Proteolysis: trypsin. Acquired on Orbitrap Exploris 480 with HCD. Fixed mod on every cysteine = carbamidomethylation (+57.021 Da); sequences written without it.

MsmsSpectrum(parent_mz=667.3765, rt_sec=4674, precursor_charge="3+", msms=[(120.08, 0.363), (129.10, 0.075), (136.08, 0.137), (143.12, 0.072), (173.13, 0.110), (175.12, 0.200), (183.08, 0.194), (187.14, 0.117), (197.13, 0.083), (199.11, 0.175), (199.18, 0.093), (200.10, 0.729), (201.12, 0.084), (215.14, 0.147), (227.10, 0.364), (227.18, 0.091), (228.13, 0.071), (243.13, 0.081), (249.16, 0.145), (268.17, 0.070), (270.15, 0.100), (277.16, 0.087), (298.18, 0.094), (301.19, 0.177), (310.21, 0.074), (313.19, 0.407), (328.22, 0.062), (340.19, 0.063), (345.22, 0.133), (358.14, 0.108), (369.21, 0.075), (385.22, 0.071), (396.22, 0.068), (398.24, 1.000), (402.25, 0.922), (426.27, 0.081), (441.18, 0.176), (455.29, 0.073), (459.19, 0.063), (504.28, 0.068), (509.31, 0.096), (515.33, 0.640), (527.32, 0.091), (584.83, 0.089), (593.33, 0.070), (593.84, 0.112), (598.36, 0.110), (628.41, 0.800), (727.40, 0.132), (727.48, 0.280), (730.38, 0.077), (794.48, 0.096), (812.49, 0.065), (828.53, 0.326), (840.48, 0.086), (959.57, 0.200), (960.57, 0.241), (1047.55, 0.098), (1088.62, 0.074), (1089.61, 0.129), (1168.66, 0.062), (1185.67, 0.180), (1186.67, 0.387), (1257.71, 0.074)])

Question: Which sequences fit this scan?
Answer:
1. YILNPEIFGILESIPPGK (confidence 99%)

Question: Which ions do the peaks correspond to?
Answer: y4 = 398.24; immonium F = 120.08; y3 = 301.19; a2 = 249.16; immonium Y = 136.08; y7 = 727.40; y6 = 598.36; b9 = 1047.55; int(SIP) = 298.18; b2 = 277.16; y8 = 840.48; b6 = 730.38; y1-H2O = 129.10; b4 = 504.28; int(PEI) = 340.19
Likely also present: AQLLTLTAPEMTVLLGGLR [z=3] - y1 = 175.12; b2 = 200.10; b3 = 313.19; y3 = 345.22; y4 = 402.25; b4 = 426.27; y5 = 515.33; b5 = 527.32; y6 = 628.41; y7 = 727.48; b8 = 812.49; y8 = 828.53; y9 = 959.57; y10 = 1088.62; y11 = 1185.67